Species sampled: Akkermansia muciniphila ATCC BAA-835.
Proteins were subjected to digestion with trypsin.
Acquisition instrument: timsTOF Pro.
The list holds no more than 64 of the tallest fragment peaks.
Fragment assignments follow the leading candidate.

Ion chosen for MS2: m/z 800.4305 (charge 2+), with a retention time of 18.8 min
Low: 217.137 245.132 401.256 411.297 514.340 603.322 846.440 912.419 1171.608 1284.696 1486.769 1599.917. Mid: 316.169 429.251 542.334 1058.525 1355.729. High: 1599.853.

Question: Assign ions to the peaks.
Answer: 217.137 is a2; 245.132 is b2; 316.169 is b3; 401.256 is a4; 429.251 is b4; 514.340 is a5; 542.334 is b5; 603.322 is y5; 846.440 is y7; 1058.525 is y9; 1171.608 is y10; 1284.696 is y11; 1355.729 is y12; 1486.769 is y13; 1599.853 is p

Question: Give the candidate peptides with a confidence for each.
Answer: IMALIPDKDWNGVK
Estimated confidence: 99%

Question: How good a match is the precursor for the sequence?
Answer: Theory gives m/z 800.4318; the error is then -1.6 ppm.

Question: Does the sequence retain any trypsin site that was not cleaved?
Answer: 1, C-terminal to K8.

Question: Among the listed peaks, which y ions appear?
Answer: y5, y7, y9, y10, y11, y12 and y13.

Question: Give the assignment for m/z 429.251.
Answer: The peak at m/z 429.251 is b4: the first 4 residues (IMAL), charge 1+.